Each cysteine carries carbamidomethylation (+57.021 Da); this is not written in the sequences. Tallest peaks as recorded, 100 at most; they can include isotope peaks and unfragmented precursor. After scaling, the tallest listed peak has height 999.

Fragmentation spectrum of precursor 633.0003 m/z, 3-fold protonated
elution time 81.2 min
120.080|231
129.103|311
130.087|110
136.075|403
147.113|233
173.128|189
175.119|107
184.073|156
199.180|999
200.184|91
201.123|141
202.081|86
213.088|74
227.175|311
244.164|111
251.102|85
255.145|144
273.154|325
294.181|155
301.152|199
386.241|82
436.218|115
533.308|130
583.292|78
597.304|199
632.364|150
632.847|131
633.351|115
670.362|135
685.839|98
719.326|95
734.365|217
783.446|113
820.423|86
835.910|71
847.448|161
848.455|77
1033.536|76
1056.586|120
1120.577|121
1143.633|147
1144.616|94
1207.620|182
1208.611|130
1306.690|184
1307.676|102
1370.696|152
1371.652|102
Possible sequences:
- ILGSGVYSSSVLHGM[Oxidation]VFK (99%)
Modifications: oxidation on M15 | Monoisotopic mass: 1895.9815 Da | Matched intensity: 64% | Cleavages seen: 10 of 17 | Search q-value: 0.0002 | Taxon: Rattus norvegicus | Stretches of unproven order: G3-V6, S10-V11, G14-V16
Peak identities: 120.080 (imm F), 129.103 (y1-18), 130.087 (y1-17), 136.075 (imm Y), 147.113 (y1), 184.073 (int GSG-18), 199.180 (a2), 200.184 (a2 13C), 202.081 (int GSG), 227.175 (b2), 251.102 (int YS), 294.181 (y2), 301.152 (int GSGV), 533.308 (y5-64), 597.304 (y5), 670.362 (b14-18(2+)), 685.839 (y12(2+)), 734.365 (y6), 783.446 (y7-64), 835.910 (y16(2+)), 847.448 (y7), 848.455 (y7 13C), 1033.536 (y9), 1056.586 (y10-64), 1120.577 (y10), 1207.620 (y11)

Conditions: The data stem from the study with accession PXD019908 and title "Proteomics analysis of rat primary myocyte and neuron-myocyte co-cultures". Sample organism: Rattus norvegicus. The protease here was trypsin. Measurements were performed with Q Exactive as the instrument.